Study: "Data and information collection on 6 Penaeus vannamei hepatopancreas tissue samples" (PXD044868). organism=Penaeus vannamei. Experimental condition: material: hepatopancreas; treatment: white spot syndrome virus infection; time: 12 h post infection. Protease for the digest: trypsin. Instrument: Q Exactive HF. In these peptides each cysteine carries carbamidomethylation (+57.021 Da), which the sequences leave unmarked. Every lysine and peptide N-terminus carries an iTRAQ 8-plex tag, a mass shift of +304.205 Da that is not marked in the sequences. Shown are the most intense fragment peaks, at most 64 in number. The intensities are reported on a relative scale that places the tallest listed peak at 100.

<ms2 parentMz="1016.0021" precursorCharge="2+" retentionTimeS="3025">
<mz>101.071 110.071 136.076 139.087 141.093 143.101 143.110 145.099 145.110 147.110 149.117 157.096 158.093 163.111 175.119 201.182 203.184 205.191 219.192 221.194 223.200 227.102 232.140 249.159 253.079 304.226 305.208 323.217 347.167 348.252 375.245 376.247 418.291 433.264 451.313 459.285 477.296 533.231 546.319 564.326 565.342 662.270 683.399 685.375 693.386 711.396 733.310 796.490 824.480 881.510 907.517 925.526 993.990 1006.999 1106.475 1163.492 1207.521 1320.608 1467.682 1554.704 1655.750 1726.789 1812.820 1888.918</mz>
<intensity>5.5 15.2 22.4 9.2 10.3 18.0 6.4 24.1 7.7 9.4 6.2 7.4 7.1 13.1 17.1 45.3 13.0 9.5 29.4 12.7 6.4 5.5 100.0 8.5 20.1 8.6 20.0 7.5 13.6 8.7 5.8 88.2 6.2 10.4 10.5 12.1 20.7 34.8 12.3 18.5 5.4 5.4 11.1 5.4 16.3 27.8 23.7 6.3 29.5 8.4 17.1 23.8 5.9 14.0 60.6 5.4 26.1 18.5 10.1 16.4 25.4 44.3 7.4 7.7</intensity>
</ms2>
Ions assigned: 175.119 y1, 232.140 y2, 347.167 y3, 533.231 y5, 662.270 y6, 733.310 y7, 1106.475 y10, 1207.521 y11, 1320.608 y12, 1467.682 y13, 1554.704 y14, 1655.750 y15, 376.247 b1, 477.296 b2, 564.326 b3, 711.396 b4, 824.480 b5, 925.526 b6, 158.093 y1-NH3, 459.285 b2-H2O, 546.319 b3-H2O, 693.386 b4-H2O, 907.517 b6-H2O, 348.252 a1, 683.399 a4, 796.490 a5, 1006.999 precursor-H2O++
Interpretation: ATSFLTPFEAEGEDGR (prob. 0.99)
Mods: only the fixed ones
Calculated monoisotopic mass: 2029.9900 Da
Mass error: -0.2 ppm
Explained intensity: 59%
Bonds covered: 12 of 15
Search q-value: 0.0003
Precursor neutral mass: 2029.990 Da